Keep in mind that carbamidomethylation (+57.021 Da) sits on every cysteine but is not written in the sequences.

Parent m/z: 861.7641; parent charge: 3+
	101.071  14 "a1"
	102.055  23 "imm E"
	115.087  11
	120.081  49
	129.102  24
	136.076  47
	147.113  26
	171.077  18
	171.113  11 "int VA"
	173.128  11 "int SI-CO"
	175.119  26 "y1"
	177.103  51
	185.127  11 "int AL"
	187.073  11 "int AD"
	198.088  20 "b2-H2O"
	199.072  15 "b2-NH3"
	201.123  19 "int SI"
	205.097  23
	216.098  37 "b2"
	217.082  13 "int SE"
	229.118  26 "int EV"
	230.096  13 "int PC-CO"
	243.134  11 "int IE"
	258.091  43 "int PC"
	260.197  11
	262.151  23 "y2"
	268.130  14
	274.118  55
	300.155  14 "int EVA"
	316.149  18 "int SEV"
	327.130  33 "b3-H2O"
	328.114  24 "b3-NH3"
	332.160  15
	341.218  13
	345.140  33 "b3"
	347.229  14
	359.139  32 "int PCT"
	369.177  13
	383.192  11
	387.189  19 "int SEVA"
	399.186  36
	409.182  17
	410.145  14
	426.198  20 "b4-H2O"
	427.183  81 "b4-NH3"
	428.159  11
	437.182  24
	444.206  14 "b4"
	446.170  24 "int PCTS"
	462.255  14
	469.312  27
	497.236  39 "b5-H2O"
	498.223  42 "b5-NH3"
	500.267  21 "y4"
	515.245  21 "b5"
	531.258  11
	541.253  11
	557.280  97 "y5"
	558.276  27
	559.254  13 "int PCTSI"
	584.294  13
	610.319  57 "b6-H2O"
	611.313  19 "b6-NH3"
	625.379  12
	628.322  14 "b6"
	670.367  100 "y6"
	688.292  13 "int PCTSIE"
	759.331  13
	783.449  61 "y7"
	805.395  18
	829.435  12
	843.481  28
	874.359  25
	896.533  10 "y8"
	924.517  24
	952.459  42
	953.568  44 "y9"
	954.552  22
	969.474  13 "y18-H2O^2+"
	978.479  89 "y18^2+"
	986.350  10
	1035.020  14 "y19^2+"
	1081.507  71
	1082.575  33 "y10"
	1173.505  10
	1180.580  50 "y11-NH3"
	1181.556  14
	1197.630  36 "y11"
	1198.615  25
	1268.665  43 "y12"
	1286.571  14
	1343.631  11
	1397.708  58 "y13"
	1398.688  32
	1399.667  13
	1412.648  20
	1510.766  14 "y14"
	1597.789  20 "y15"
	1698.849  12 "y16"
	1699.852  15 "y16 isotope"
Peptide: QSEVALPCTSIEADEGLIIGTHSR
Assignment confidence: secure
Modified residues: only the fixed ones | Chemical formula: C108H179N31O40S | Error: +2.3 ppm | Bond coverage: 20 of 23 | Order not fixed by the main ion series: Q1-S2, P7-C8, T21-H22

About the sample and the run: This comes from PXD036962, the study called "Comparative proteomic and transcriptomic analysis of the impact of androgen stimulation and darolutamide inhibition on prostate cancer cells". Organism of origin: Homo sapiens. The protease used was trypsin. MS2 spectra: HCD, acquired on Q Exactive Plus.